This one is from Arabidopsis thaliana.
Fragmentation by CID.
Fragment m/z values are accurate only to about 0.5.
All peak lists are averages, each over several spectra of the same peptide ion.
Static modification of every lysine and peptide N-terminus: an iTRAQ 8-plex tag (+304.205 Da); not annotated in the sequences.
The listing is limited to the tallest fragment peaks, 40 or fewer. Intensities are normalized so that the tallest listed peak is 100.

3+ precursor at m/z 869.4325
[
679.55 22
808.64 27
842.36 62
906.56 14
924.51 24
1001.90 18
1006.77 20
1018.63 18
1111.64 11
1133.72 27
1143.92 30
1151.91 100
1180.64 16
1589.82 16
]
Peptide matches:
* FNIEDTSSFQDLDDHSK: 0.90
Modified residues: only the fixed ones; Molecular formula: C99[13C]14H172N28[15N]2O40; Monoisotopic mass: 2605.2757 Da; Share of listed intensity explained: 54%; Cleavages seen: 6 of 16; Protein match: 4-alpha-glucanotransferase DPE2 (DPE2, Q8RXD9); Location: 701-717; Organism: Arabidopsis thaliana
Fragment annotation:
[
679.55 22 [b3]
808.64 27 [b4]
842.36 62 [y12++]
906.56 14 [b5-NH3]
924.51 24 [unknown]
1001.90 18 [unknown]
1006.77 20 [b6-H2O]
1018.63 18 [y6]
1111.64 11 [b7]
1133.72 27 [y7]
1143.92 30 [unknown]
1151.91 100 [unknown]
1180.64 16 [b8-H2O]
1589.82 16 [unknown]
]